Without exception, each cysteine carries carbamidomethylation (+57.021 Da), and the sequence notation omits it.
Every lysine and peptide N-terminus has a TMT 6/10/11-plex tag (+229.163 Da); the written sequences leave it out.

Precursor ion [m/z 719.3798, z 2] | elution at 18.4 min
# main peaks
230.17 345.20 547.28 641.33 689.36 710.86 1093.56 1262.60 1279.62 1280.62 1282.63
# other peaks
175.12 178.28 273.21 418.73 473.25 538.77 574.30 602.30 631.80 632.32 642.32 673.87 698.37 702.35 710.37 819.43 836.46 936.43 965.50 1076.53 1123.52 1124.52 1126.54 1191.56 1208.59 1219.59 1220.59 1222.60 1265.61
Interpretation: DQESCKGR
Estimated confidence: 95%
Alternative assignments: none close
Modified residues: only the fixed ones
Elemental formula: C52[13C]8H102N16[15N]2O20S
Bond coverage: 4 of 7
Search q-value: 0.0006
Neutral mass: 1436.745 Da
Cleavage: one end was not made by the enzyme
Fragment ions: y1 at 175.12, cleaved tag at 230.17, b1 at 345.20, y5++ at 418.73, b2 at 473.25, y7-NH3++ at 538.77, y7++ at 547.28, a3 at 574.30, b3 at 602.30, b7++ at 632.32, precursor-H2O++ at 710.37, precursor-NH3++ at 710.86, y5-NH3 at 819.43, y5 at 836.46, y6 at 965.50, y7-NH3 at 1076.53, y7 at 1093.56

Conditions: Organisms in this study: Canis lupus familiaris and Angiostrongylus vasorum. Sample conditions: material: serum; health: healthy; tmt channels: Angiostrongylus vasorum ESP-treated and PBS control, 5 dogs each; extract: post-polymer N-terminal peptides (TAILS). The digestion used trypsin. Mass spectrometer Orbitrap Fusion Lumos, fragmentation HCD.